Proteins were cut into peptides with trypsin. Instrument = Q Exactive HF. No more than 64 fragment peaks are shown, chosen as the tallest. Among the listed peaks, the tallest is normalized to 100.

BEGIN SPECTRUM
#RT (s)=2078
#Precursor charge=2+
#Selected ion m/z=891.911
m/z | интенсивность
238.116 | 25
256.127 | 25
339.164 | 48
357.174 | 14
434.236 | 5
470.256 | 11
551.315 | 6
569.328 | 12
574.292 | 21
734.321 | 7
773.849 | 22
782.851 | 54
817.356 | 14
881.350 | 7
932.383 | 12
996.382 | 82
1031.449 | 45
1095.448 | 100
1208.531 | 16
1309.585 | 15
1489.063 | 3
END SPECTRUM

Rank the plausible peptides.
#1 FAPSATIVDM[Oxidation]C[Carbamidomethyl]PASSGR [near certain]

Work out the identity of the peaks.
internal-APS-H2O = 238.116; internal-APS = 256.127; internal-PSAT = 357.174; internal-PSATI = 470.256; internal-PSATIV = 569.328; y6 = 574.292; y7 = 734.321; y15-H2O++ = 773.849; y15++ = 782.851; y8-CH4SO = 817.356; y8 = 881.350; y9-CH4SO = 932.383; y9 = 996.382; y10-CH4SO = 1031.449; y10 = 1095.448; y11 = 1208.531; y12 = 1309.585

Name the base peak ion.
m/z 1095.448 is y10: the last 10 residues (VDMCPASSGR), charge 1+.

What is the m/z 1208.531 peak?
The signal at m/z 1208.531 corresponds to y11, namely the last 11 residues (IVDMCPASSGR), charge 1+.

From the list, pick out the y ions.
y6, y7, y8, y9, y10, y11, y12 and y15.